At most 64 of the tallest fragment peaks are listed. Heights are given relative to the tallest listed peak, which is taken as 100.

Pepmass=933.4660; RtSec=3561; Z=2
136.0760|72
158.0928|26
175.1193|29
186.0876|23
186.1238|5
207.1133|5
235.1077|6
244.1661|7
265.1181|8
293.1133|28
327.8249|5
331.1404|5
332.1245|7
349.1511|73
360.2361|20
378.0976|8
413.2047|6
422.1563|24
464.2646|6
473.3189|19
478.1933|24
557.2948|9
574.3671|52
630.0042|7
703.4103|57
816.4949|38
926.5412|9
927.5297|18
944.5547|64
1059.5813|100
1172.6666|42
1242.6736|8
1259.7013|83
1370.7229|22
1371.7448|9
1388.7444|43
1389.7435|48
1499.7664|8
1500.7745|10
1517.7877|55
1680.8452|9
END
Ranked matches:
  NAYEESLDQLETLK(cam)R | 90%
Error: +0.4 ppm
Precursor neutral mass: 1864.917 Da
Residues whose order the peaks leave open: N1-A2
Peaks accounted for:
y1 +R: 175.1193
y2 +K(cam): 360.2361
y3 +L: 473.3189
y4 +T: 574.3671
y5 +E: 703.4103
y6 +L: 816.4949
y7 +Q: 944.5547
y8 +D: 1059.5813
y9 +L: 1172.6666
y10 +S: 1259.7013
y11 +E: 1388.7444
y12 +E: 1517.7877
y13 +Y: 1680.8452
b2 +NA: 186.0876
b3 +Y: 349.1511
b4 +E: 478.1933
y7-18: 926.5412
y7-17: 927.5297
y7-17(2+): 464.2646
y10-17: 1242.6736
y11-18: 1370.7229
y12-18: 1499.7664
b3-18: 331.1404
b3-17: 332.1245
a2: 158.0928
internal-AY-28: 207.1133
internal-AY: 235.1077
internal-YE-28: 265.1181
internal-YE: 293.1133
internal-YEE: 422.1563
imm Y: 136.0760
y11 iso1: 1389.7435
y12-18 iso1: 1500.7745

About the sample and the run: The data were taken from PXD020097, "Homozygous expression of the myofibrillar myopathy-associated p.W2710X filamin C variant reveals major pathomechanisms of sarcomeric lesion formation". Sample from Mus musculus. Experimental condition: material: soleus muscle fiber sarcoplasm, laser-microdissected; extract: tryptic digest. Enzymatic digestion was performed using trypsin. Spectrometer: Q Exactive.